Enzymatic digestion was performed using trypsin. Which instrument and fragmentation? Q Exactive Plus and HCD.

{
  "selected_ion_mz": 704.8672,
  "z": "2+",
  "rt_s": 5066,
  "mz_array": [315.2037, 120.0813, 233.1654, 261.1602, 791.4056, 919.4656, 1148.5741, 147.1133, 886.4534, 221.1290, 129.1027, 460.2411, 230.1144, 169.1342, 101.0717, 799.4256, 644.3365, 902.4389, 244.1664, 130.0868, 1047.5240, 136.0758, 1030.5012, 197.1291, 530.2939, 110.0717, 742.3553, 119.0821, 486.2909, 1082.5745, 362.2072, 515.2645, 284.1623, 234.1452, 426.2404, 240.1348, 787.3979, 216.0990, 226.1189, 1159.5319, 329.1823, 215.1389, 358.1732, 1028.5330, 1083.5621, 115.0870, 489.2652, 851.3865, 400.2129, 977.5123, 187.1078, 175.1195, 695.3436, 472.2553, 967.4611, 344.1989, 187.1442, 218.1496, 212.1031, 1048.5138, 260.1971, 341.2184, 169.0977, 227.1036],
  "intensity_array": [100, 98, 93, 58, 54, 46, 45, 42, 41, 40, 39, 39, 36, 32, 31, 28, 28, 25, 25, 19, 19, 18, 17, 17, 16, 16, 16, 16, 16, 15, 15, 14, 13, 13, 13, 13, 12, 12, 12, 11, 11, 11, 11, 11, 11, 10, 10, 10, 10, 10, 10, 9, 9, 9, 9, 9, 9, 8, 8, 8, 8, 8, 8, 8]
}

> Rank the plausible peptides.
FLTQQFNSQPAK [99%]

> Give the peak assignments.
315.2037 y3, 120.0813 imm F, 233.1654 a2, 261.1602 b2, 791.4056 y7, 919.4656 y8, 1148.5741 y10, 147.1133 y1, 129.1027 y1-H2O, 460.2411 y8++, 230.1144 int TQ, 101.0717 imm Q, 644.3365 y6, 902.4389 y8-NH3, 130.0868 y1-NH3, 1047.5240 y9, 1030.5012 y9-NH3, 197.1291 int LT-H2O, 530.2939 y5, 362.2072 b3, 515.2645 y9-H2O++, 426.2404 y4-NH3, 216.0990 int SQ, 226.1189 int QP, 215.1389 int LT, 358.1732 int TQQ, 472.2553 b4-H2O, 344.1989 b3-H2O, 187.1442 int LT-CO, 218.1496 y2, 212.1031 int TQ-H2O, 169.0977 int PA

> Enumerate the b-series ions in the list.
b2 and b3.

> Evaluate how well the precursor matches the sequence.
Error +3.7 ppm vs. calculated m/z 704.8646.

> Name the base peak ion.
The ion at m/z 315.2037 is y3, corresponding to the last 3 residues (PAK), charge 1+.